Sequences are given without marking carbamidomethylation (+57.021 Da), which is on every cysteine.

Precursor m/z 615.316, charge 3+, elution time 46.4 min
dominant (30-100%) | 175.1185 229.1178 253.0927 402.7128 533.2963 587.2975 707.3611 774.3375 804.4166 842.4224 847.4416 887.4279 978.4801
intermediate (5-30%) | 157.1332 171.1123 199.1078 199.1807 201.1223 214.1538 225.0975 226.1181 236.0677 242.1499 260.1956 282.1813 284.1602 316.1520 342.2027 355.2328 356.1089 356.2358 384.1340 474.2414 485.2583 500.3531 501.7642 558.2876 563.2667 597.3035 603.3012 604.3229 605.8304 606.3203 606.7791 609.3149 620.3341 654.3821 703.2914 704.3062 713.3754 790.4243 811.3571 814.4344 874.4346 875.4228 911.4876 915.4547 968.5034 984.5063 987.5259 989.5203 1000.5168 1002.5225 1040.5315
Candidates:
- KQIEDVEPTPSSSSAIR, probability 90%
PTMs: none
Elemental formula: C77H130N22O30
Theoretical neutral mass: 1842.9323 Da
Intensity explained: 33%
Backbone bonds with an ion: 7 of 16
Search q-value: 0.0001
Stretches of unproven order: K1-V6, P8-T9, S13-I16
Peak labels: [(175.1185, "y1"), (402.7128, "y8++"), (501.7642, "y10++"), (533.2963, "y5"), (603.3012, "y6-NH3"), (609.3149, "precursor-H2O+++"), (620.3341, "y6"), (707.3611, "y7"), (713.3754, "b6"), (804.4166, "y8"), (842.4224, "b7"), (984.5063, "y10-H2O"), (1002.5225, "y10"), (1040.5315, "b9")]

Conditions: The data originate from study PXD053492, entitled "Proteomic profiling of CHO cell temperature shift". Source organism: Cricetulus griseus. Recorded for this sample: strain: CHO-K1 (monoclonal antibody producing); material: cells; medium: SFM-II; treatment: temperature shift to 31 °C. The sample was digested using trypsin. Spectra from Orbitrap Eclipse, fragmentation method HCD.